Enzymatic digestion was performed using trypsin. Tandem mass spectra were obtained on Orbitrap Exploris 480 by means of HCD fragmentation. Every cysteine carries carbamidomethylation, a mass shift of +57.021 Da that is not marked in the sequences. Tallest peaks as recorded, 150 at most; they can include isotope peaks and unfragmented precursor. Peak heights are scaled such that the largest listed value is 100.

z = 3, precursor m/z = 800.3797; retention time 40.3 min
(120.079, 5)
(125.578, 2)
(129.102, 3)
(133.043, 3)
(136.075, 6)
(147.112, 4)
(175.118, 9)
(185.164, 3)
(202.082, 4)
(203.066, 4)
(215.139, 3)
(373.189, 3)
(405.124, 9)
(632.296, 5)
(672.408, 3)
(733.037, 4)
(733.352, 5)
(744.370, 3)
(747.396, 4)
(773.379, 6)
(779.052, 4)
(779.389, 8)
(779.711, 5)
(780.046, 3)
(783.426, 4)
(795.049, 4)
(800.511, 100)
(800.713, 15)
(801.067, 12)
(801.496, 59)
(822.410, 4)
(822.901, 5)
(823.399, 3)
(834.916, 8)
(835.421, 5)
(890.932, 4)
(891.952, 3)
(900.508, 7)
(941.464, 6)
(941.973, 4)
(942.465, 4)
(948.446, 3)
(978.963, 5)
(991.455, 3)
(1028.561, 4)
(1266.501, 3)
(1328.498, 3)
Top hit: SDSDITHSPM(+15.99)FHQVEGLLVDR
Est. probability: 0.90
Runners-up: none in contention
Molecular formula: C102H159N29O36S | Theoretical neutral mass: 2398.1223 Da | Mass error: -2.1 ppm | Neutral mass: 2398.117 Da | Stretches of unproven order: S1-D2, S3-D4, S8-H12, V14-E15, G16-D20
Fragment matches:
ion	m/z
y1	175.118
y6	672.408
y8	900.508
y9	1028.561
y14(2+)	822.410
y15(2+)	890.932
y16(2+)	941.464
b2	203.066
b4	405.124
y7-H2O	783.426
imm. F	120.079
y16(2+) isotope	941.973